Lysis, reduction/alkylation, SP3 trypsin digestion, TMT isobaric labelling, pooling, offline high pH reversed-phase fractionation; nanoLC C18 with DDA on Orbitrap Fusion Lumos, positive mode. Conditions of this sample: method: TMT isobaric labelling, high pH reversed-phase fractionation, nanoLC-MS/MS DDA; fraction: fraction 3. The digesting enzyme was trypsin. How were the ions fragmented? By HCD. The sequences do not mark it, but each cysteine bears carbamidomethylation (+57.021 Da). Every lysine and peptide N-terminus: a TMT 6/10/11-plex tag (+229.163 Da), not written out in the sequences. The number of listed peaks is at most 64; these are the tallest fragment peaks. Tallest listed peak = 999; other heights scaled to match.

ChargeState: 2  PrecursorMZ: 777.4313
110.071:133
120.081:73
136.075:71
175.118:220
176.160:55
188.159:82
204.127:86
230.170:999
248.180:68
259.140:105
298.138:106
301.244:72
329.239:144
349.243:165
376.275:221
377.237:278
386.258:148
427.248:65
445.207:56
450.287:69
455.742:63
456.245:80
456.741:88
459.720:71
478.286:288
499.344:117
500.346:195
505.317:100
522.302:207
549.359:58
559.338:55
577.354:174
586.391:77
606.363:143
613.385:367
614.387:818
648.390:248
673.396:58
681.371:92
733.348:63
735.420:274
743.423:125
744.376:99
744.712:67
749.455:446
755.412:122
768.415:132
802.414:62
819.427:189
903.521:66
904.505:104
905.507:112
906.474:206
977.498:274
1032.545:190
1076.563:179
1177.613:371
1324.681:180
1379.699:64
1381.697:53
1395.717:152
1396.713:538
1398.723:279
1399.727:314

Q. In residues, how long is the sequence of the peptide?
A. The peptide has 12 residues.

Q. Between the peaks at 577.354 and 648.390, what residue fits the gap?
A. The gap is 71.036, which matches alanine (A), residue mass 71.037.

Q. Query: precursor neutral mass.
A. Take the m/z, subtract 1.00728, multiply what remains by 2, and you get 1552.848 Da.

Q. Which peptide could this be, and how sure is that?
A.
- FTVASPAEFVTR | near certain

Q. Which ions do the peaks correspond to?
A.
175.118	y1+
522.302	y4+
819.427	y7+
906.474	y8+
977.498	y9+
1076.563	y10+
1177.613	y11+
377.237	b1+
478.286	b2+
577.354	b3+
648.390	b4+
735.420	b5+
903.521	b7+
1032.545	b8+
259.140	y2-NH3+
802.414	y7-NH3+
559.338	b3-H2O+
349.243	a1+
450.287	a2+
549.359	a3+
768.415	precursor-H2O++
298.138	int(PAE)
445.207	int(PAEF)
120.081	F immonium
230.170	cleaved tag